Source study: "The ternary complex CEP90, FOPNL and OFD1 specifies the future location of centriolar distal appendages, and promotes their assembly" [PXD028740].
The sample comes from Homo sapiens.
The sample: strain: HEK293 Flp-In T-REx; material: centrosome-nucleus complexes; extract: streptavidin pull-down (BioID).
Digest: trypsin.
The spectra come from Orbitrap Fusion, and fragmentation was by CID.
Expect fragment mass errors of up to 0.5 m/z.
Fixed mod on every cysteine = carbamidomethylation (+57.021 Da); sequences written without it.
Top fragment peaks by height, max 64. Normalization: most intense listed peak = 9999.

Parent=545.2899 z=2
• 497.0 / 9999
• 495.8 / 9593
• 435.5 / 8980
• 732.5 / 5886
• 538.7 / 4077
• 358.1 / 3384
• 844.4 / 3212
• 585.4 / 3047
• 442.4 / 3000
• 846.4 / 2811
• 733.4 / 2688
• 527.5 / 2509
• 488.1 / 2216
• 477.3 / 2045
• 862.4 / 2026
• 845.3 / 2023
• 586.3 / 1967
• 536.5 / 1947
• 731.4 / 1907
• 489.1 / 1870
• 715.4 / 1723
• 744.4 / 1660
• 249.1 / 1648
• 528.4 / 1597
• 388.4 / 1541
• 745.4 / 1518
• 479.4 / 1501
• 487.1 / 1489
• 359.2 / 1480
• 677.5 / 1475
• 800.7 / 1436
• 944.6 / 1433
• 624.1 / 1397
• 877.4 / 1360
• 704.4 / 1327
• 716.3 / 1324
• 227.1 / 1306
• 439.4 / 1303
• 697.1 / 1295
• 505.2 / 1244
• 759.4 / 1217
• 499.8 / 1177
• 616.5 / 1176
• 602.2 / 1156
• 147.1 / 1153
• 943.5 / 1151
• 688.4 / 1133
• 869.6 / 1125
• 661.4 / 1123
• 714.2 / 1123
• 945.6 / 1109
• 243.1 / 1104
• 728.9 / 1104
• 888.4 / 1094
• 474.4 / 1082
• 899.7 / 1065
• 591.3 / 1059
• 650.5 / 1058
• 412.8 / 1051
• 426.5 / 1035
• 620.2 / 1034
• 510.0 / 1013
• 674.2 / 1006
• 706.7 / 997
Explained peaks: 147.1 = y1 +K; 359.2 = y3 +LV; 585.4 = y5 +PE; 732.5 = y6 +F; 869.6 = y7 +H; 435.5 = y7^2+; 358.1 = b3 +GYH; 505.2 = b4 +F; 602.2 = b5 +P; 731.4 = b6 +E; 844.4 = b7 +L; 943.5 = b8 +V; 715.4 = y6-NH3; 536.5 = p-H2O^2+; 733.4 = y6 isotope; 845.3 = b7 isotope
Putative IDs:
#1 GYHFPELVK, very strong
Modified residues: none
Molecular formula: C53H76N12O13
Matched intensity: 32%
Bond coverage: 7 of 8
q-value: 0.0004
Cleavage: one end was not made by the enzyme
Residues the ladder does not order: G1-Y2